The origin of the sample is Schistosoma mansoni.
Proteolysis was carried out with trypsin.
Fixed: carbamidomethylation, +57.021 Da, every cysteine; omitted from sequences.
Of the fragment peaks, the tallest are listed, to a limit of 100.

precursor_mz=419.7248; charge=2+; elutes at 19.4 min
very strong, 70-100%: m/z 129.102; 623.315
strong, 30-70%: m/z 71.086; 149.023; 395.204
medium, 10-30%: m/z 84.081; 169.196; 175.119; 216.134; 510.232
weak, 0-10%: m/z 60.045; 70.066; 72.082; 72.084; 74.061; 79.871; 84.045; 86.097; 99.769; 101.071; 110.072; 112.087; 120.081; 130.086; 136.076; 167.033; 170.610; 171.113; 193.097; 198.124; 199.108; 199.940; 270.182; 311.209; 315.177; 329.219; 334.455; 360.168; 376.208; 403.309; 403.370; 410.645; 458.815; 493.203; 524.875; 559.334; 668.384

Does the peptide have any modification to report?
No, there is none to report.

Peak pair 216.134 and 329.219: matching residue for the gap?
Gap: 113.085 | Match: leucine or isoleucine (L/I) | Residue mass: 113.084

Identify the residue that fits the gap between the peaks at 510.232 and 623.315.
The match is leucine or isoleucine (L/I): gap 113.083, residue mass 113.084.

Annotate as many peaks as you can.
60.045 is a1, 84.081 is imm. K-NH3, 86.097 is imm. L/I, 112.087 is imm. R-NH3, 136.076 is imm. Y, 175.119 is y1, 198.124 is b2-H2O, 199.108 is b2-NH3, 216.134 is b2, 311.209 is b3-H2O, 329.219 is b3, 376.208 is y6^2, 395.204 is y3, 493.203 is y4-NH3, 510.232 is y4, 623.315 is y5

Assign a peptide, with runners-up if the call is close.
SKLDGYR (99%)

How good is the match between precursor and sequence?
The calculated m/z is 419.7245, so the error is +0.7 ppm.

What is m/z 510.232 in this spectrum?
m/z 510.232 is y4: the last 4 residues (DGYR), charge 1+.